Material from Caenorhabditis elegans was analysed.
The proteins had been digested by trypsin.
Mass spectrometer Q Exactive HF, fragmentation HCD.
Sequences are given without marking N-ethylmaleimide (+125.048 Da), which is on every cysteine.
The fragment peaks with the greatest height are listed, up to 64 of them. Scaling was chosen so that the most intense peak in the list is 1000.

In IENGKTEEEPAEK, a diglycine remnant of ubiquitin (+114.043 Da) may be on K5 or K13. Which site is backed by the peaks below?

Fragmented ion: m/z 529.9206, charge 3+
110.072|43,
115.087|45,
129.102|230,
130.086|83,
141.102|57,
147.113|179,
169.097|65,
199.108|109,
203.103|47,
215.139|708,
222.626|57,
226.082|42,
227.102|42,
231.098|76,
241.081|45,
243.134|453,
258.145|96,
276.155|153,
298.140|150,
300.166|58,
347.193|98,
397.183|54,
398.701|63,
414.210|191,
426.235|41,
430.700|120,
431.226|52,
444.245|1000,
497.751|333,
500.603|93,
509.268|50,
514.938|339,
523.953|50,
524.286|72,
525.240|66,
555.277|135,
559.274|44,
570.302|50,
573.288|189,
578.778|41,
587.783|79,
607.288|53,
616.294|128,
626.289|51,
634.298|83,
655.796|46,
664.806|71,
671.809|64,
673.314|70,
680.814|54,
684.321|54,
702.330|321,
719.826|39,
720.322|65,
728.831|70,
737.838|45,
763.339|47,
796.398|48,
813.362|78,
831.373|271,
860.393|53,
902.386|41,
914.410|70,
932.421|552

Agreement with y4 at 444.245, y6 at 702.330 and y8 at 932.421 is found for K5 but not for K13. site: K5 | peptide: IENGK(+114.04)TEEEPAEK.

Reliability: confident, 99%
Peak labels:
m/z 129.102: y1-H2O
m/z 130.086: y1-NH3
m/z 141.102: int. PA-CO
m/z 147.113: y1
m/z 169.097: int. PA
m/z 199.108: int. EP-CO
m/z 203.103: int. TE-CO
m/z 215.139: a2
m/z 222.626: y4^2
m/z 227.102: int. EP
m/z 231.098: int. TE
m/z 243.134: b2
m/z 258.145: y2-H2O
m/z 276.155: y2
m/z 298.140: int. EPA
m/z 300.166: int. GK(+114.04)
m/z 347.193: y3
m/z 414.210: int. NGK(+114.04)
m/z 426.235: y4-H2O
m/z 444.245: y4
m/z 555.277: y5-H2O
m/z 573.288: y5
m/z 578.778: y9-H2O^2
m/z 587.783: y9^2
m/z 607.288: y10-H2O^2
m/z 616.294: y10^2
m/z 664.806: y11-NH3^2
m/z 673.314: y11^2
m/z 684.321: y6-H2O
m/z 702.330: y6
m/z 728.831: y12-H2O^2
m/z 737.838: y12^2
m/z 813.362: y7-H2O
m/z 831.373: y7
m/z 914.410: y8-H2O
m/z 932.421: y8